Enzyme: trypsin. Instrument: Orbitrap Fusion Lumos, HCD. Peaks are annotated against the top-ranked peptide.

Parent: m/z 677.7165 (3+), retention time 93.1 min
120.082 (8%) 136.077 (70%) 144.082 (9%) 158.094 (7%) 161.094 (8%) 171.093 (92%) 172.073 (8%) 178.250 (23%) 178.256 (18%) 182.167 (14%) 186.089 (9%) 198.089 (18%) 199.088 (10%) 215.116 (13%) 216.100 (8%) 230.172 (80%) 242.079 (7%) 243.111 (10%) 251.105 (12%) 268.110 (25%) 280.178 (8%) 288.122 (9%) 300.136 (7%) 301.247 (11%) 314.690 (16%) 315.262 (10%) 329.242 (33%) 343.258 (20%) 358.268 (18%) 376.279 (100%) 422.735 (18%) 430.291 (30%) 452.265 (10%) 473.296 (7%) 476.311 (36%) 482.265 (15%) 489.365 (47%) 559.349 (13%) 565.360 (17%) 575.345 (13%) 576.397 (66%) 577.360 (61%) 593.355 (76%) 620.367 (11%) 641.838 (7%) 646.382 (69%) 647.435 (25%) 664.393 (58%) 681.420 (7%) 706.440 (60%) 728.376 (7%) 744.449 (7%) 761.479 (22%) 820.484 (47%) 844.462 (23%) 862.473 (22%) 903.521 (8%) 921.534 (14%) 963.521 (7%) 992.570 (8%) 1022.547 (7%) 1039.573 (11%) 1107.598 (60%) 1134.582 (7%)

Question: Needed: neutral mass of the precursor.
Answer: The neutral mass is 2030.128 Da, from (m/z − 1.00728) × 3.

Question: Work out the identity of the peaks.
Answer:
376.279,y1 +K[+229.1629]
489.365,y2 +I
576.397,y3 +S
647.435,y4 +A
761.479,y5 +N
1039.573,y7 +DY
343.258,b1 +[+229.1629]-I
430.291,b2 +S
593.355,b3 +Y
706.440,b4 +L
820.484,b5 +N
921.534,b6 +T
992.570,b7 +A
1107.598,b8 +D
358.268,y1-H2O
744.449,y5-NH3
1022.547,y7-NH3
575.345,b3-H2O
903.521,b6-H2O
315.262,a1
565.360,a3
158.094,int(NA-CO)
186.089,int(NA)
198.089,int(NT-H2O)
216.100,int(NT)
251.105,int(SY)
288.122,int(TAD)
136.077,imm(Y)
230.172,cleaved tag

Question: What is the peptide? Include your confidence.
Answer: [+229.1629]-ISYLNTADYNASIK[+229.1629] (high)

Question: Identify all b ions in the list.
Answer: b1, b2, b3, b4, b5, b6, b7 and b8.

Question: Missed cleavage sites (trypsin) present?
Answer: Missed cleavages: none.

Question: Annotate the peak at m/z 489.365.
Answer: What appears at m/z 489.365 is y2, namely the last 2 residues (IK), charge 1+.